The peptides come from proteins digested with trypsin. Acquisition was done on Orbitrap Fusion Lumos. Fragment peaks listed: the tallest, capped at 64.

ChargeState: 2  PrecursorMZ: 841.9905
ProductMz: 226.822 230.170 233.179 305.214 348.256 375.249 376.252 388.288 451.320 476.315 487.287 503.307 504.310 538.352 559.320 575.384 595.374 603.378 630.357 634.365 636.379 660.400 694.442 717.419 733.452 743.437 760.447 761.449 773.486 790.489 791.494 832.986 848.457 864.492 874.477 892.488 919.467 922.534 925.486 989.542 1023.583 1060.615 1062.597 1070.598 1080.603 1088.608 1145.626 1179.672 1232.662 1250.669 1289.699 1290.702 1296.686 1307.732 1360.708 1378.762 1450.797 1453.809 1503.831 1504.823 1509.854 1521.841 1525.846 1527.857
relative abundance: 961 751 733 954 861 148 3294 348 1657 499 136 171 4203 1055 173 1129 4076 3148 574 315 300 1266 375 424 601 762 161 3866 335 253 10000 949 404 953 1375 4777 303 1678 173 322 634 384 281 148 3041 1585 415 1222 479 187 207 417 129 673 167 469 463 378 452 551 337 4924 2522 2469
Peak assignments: 305.214 whole tag | 348.256 a1 | 376.252 b1 | 451.320 y1 | 476.315 a2 | 487.287 b2-17 | 504.310 b2 | 538.352 y2 | 575.384 a3 | 595.374 y3 | 603.378 b3 | 660.400 b4 | 694.442 y4 | 733.452 a5 | 743.437 b5-18 | 761.449 b5 | 773.486 y5-18 | 791.494 y5 | 832.986 p-18(2+) | 864.492 a6 | 874.477 b6-18 | 892.488 b6 | 922.534 y6 | 989.542 b7 | 1023.583 y7 | 1060.615 a8 | 1062.597 y8-18 | 1070.598 b8-18 | 1080.603 y8 | 1088.608 b8 | 1145.626 b9 | 1179.672 y9 | 1232.662 b10 | 1290.702 y10-17 | 1307.732 y10
Sequence: [TMTpro]-AQVGTMPVGSK[TMTpro]
Match confidence: 0.99
Monoisotopic mass: 1681.9682 Da; Precursor error: -1.1 ppm; Intensity explained: 75%; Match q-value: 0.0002; Precursor neutral mass: 1681.966 Da; Order not shown by the fragments: none